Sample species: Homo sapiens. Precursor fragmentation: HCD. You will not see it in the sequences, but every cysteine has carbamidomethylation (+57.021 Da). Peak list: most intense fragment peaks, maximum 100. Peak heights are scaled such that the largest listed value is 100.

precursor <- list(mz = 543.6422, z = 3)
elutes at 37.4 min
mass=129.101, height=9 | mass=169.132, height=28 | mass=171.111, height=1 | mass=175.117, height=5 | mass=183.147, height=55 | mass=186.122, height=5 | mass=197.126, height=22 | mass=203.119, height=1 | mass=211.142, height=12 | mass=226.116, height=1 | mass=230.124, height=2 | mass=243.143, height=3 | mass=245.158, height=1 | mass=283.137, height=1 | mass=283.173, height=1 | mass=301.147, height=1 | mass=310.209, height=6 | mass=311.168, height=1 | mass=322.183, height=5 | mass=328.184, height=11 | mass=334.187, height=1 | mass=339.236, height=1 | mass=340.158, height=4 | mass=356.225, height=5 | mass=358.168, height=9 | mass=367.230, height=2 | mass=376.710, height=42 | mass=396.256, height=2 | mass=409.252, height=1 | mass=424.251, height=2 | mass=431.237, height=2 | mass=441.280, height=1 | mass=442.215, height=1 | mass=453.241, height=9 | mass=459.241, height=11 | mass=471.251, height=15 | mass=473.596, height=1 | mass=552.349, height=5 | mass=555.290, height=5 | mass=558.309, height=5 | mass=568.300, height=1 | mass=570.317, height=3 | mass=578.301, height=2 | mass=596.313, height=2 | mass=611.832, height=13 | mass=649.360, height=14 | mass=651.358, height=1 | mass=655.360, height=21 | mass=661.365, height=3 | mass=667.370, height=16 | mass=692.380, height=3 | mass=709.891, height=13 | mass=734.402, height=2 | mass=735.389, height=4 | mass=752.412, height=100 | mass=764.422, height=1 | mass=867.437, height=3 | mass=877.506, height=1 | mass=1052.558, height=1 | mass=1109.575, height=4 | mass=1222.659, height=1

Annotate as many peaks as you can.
{"175.12": "y1 +R", "322.18": "y2 +F", "459.24": "y3 +H", "230.12": "y3^2+", "558.31": "y4 +V", "655.36": "y5 +P", "328.18": "y5^2+", "752.41": "y6 +P", "376.71": "y6^2+", "867.44": "y7 +D", "1052.56": "y9 +GK", "1109.58": "y10 +G", "555.29": "y10^2+", "1222.66": "y11 +L", "611.83": "y11^2+", "661.37": "y12^2+ +V", "709.89": "y13^2+ +P", "473.60": "y13^3+", "211.14": "b2 +PI", "877.51": "b9", "442.22": "y3-17", "735.39": "y6-17", "183.15": "a2", "169.13": "int. PV-28", "171.11": "int. LG", "186.12": "int. GK", "197.13": "int. PV", "243.14": "int. GGK", "301.15": "int. GKD", "310.21": "int. IPV", "334.19": "int. PVH", "356.23": "int. LGGK", "358.17": "int. GGKD", "367.23": "int. PVLG", "424.25": "int. PVLGG", "431.24": "int. PPVH", "578.30": "int. PPVHF"}

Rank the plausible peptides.
- PIPVLGGKDPPVHFR - 0.99